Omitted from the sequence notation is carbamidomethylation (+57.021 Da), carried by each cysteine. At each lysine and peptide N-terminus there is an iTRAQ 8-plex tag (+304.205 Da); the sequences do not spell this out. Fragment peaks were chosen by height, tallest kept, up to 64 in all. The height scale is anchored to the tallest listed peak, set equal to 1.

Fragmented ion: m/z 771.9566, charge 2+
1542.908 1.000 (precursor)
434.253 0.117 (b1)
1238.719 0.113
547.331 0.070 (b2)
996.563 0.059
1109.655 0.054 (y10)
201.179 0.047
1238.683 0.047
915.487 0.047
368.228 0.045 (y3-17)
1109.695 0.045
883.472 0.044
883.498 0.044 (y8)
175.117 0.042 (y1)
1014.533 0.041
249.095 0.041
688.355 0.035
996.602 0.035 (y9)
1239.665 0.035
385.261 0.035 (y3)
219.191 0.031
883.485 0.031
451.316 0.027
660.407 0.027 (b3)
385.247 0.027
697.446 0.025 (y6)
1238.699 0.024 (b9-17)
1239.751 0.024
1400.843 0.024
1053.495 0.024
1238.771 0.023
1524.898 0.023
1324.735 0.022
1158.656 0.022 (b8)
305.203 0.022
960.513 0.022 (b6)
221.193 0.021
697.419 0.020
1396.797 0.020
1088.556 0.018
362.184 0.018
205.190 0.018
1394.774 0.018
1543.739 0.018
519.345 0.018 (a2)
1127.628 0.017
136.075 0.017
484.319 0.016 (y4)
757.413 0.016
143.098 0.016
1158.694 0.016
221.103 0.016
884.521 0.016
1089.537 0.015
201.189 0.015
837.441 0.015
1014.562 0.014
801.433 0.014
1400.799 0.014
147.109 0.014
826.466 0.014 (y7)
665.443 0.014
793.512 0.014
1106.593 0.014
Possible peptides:
#1 EILGENVVPLR (99%)
Formula: C62[13C]7H119N18[15N]O20 | Monoisotopic mass: 1541.9084 Da | Precursor error: -6.3 ppm | Backbone bonds with an ion: 9 of 10 | Protein: Arf-GAP domain-containing protein (Ahy_A05g023106, A0A445D2X9) | Position in protein: 240-250 | Stretches of unproven order: P9-L10

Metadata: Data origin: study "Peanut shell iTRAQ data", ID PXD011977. The sample originates from Arachis hypogaea. Sample details: run type: fraction series; material: shell; extract: high-pH reversed-phase peptide fraction; itraq channels: mixed treatment conditions. The protease here was trypsin. Spectra were acquired on TripleTOF 5600.